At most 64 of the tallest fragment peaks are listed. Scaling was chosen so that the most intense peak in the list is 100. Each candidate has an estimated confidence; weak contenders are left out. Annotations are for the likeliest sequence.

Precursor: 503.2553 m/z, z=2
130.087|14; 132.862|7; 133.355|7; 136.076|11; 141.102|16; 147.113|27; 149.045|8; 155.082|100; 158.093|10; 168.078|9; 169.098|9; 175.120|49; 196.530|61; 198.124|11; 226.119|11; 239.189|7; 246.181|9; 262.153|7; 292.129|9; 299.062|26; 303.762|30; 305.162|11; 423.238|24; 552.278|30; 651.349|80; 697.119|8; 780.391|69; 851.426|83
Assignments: 175.120 y1, 423.238 y3, 552.278 y4, 651.349 y5, 780.391 y6, 851.426 y7, 155.082 b2, 226.119 b3, 158.093 y1-NH3, 305.162 y2-NH3, 198.124 a3, 141.102 int PA-CO, 169.098 int PA
Possible sequences:
1) GPAEVETFR (0.99)
Matched intensity: 68% | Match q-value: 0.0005 | Source protein: Leukocyte associated immunoglobulin like receptor 1 (LOC102149211, A0A9L0TA95) | Location: 51-59 | Order not shown by the fragments: G1-P2, T7-F8

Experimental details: Source organism: Equus caballus. Cleaved with trypsin. The peptides were measured on Q Exactive HF.